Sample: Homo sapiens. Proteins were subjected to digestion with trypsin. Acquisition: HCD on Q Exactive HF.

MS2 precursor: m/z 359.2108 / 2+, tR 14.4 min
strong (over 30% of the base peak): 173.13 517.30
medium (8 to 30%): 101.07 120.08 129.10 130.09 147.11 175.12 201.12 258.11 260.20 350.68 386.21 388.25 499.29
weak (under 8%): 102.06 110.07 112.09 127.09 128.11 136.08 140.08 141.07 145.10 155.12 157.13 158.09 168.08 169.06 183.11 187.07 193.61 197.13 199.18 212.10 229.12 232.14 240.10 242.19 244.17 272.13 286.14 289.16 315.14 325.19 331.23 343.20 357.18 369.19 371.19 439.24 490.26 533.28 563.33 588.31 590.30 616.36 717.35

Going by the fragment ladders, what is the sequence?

The precursor at m/z 359.2108 with charge 2+ has a neutral mass of 716.407 Da.

Beginning at water plus a proton (19.018), read the y ions from the C-terminus:
y1 147.11: +128.09 = K
y2 260.20: +113.09 = L/I
y3 331.23: +71.03 = A
y4 388.25: +57.02 = G
y5 517.30: +129.05 = E
y6 616.36: +99.06 = V
MH+ - last y ion: 101.05 = T

matched_peptide = TVEGALK; calculated_mass = 716.407 Da. The ladders do not distinguish L from I.

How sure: almost certain
Ions assigned: 147.11 (y1), 260.20 (y2), 331.23 (y3), 388.25 (y4), 517.30 (y5), 616.36 (y6), 201.12 (b2), 129.10 (y1-H2O), 130.09 (y1-NH3), 242.19 (y2-H2O), 499.29 (y5-H2O), 183.11 (b2-H2O), 173.13 (a2), 169.06 (int. EG-H2O), 187.07 (int. EG), 229.12 (int. VE), 240.10 (int. EGA-H2O), 258.11 (int. EGA), 286.14 (int. VEG), 357.18 (int. VEGA), 371.19 (int. EGAL), 102.06 (imm(E))